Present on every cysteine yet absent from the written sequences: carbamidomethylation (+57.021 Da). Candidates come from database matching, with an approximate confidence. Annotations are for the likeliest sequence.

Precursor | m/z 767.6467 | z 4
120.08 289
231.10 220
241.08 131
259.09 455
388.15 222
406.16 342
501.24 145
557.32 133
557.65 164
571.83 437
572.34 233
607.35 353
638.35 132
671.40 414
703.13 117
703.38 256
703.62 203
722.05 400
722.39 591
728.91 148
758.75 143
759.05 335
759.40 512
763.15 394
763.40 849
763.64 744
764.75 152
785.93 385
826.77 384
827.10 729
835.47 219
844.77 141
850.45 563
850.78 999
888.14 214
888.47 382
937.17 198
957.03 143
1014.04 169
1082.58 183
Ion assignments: 120.08: immonium F | 231.10: a2 | 241.08: b2-H2O | 259.09: b2 | 388.15: b3-H2O | 406.16: b3 | 501.24: b4-H2O | 557.32: y15 3+ | 557.65: y15 3+ isotope | 571.83: y10 2+ | 607.35: y11 2+ | 671.40: y12 2+ | 703.13: y24 4+ | 703.38: y24 4+ isotope | 703.62: y24 4+ 2nd isotope | 722.05: y19 3+ | 722.39: y19 3+ isotope | 728.91: y13 2+ | 763.15: precursor-H2O 4+ | 763.40: precursor-NH3 4+ | 763.64: precursor-NH3 4+ isotope | 764.75: y20 3+ | 785.93: y14 2+ | 826.77: y21 3+ | 827.10: y21 3+ isotope | 835.47: y15 2+ | 850.45: y22 3+ | 850.78: y22 3+ isotope | 888.14: y23 3+ | 888.47: y23 3+ isotope | 937.17: y24 3+ | 1014.04: y18 2+ | 1082.58: y19 2+
Candidate sequences: {"EEFLAWQHDLEVNDKAPAQARPTVFR": "very high"}
Mods: none | Formula: C138H207N39O41 | Error: +8.6 ppm | Share of listed intensity explained: 88% | Protein's organism: Homo sapiens | Precursor neutral mass: 3066.558 Da | Order not fixed by the main ion series: D9-E11, P17-R26

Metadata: Origin (species): Homo sapiens. The peptides come from proteins digested with trypsin. Fragmented by HCD.